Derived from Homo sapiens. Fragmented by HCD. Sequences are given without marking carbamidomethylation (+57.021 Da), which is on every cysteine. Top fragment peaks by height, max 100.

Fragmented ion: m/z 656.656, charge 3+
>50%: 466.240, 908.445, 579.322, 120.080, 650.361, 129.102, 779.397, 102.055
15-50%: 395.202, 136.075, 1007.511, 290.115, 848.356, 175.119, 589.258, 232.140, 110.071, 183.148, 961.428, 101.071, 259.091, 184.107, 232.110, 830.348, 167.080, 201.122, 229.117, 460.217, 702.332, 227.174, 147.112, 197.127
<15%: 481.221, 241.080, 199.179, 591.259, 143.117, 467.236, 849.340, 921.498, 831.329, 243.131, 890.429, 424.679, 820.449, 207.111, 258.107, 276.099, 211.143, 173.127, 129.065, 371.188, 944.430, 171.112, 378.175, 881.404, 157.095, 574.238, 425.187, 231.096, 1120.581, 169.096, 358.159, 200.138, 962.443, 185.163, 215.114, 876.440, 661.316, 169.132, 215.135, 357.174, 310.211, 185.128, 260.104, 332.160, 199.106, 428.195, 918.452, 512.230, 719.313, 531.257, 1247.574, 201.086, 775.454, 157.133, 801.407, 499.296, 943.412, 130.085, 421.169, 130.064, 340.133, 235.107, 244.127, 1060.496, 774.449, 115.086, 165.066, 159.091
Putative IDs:
1) QMPAYQELVEEAIAYGR, 0.99
Chemical formula: C87H134N22O28S
Theoretical neutral mass: 1966.9459 Da
Intensity explained: 63%
Bonds covered: 14 of 16
From protein: Transaldolase (TALDO1, P37837)
Observed mass: 1966.946 Da
Ions assigned: y1 +R at 175.119, y2 +G at 232.140, y3 +Y at 395.202, y4 +A at 466.240, y5 +I at 579.322, y6 +A at 650.361, y7 +E at 779.397, y8 +E at 908.445, y9 +V at 1007.511, y10 +L at 1120.581, b2 +QM at 260.104, b4 +PA at 428.195, b5 +Y at 591.259, b6 +Q at 719.313, b7 +E at 848.356, b8 +L at 961.428, b9 +V at 1060.496, y2-NH3 at 215.114, y3-NH3 at 378.175, y8-H2O at 890.429, b3-NH3 at 340.133, b5-NH3 at 574.238, b7-H2O at 830.348, b7-NH3 at 831.329, b8-NH3 at 944.430, a1 at 101.071, a2 at 232.110, int(AI-CO) at 157.133, int(PA) at 169.096, int(AI) at 185.128, int(EA) at 201.086, int(VE-CO) at 201.122, int(AY-CO) at 207.111, int(VE) at 229.117, int(EE-CO) at 231.096, int(AY) at 235.107, int(EE-H2O) at 241.080, int(EL) at 243.131, int(QE) at 258.107, int(EE) at 259.091, int(PAY) at 332.160, int(VEE) at 358.159, int(QEL) at 371.188, int(YQE) at 421.169, int(PAYQ) at 460.217, int(PAYQE) at 589.258, imm E at 102.055, imm Y at 136.075